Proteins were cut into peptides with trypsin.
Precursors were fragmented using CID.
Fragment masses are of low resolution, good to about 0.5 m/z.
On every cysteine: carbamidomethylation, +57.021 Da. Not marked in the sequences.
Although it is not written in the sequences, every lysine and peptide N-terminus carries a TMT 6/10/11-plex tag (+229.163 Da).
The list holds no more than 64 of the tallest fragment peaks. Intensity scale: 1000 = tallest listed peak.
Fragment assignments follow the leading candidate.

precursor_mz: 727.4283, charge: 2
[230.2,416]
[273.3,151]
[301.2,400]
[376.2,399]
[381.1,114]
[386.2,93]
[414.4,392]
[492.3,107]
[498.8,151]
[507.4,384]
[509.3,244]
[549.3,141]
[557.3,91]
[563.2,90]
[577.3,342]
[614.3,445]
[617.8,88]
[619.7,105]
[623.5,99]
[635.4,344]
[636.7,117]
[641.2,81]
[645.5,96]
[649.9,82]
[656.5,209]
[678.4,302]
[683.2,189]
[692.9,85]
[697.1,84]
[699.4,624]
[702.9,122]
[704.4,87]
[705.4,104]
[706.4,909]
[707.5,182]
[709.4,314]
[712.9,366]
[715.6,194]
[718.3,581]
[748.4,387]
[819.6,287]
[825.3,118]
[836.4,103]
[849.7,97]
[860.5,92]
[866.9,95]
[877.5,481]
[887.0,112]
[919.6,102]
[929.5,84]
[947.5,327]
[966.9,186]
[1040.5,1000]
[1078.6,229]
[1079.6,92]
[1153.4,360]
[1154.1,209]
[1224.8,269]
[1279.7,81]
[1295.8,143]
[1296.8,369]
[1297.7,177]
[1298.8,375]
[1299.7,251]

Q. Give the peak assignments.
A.
376.2	y1 +K
507.4	y2 +M
635.4	y3 +Q
748.4	y4 +L
877.5	y5 +E
1040.5	y6 +Y
1153.4	y7 +I
301.2	b1 +A
414.4	b2 +I
577.3	b3 +Y
706.4	b4 +E
947.5	b6 +LQ
1078.6	b7 +M
929.5	b6-H2O
273.3	a1
386.2	a2
549.3	a3
718.3	parent-H2O++
707.5	b4 13C
1079.6	b7 13C

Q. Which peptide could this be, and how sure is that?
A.
  AIYELQMK | firm, 99%

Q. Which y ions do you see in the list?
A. y1, y2, y3, y4, y5, y6 and y7.

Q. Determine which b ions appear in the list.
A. b1, b2, b3, b4, b6 and b7.

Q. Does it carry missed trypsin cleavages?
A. Missed sites: 0.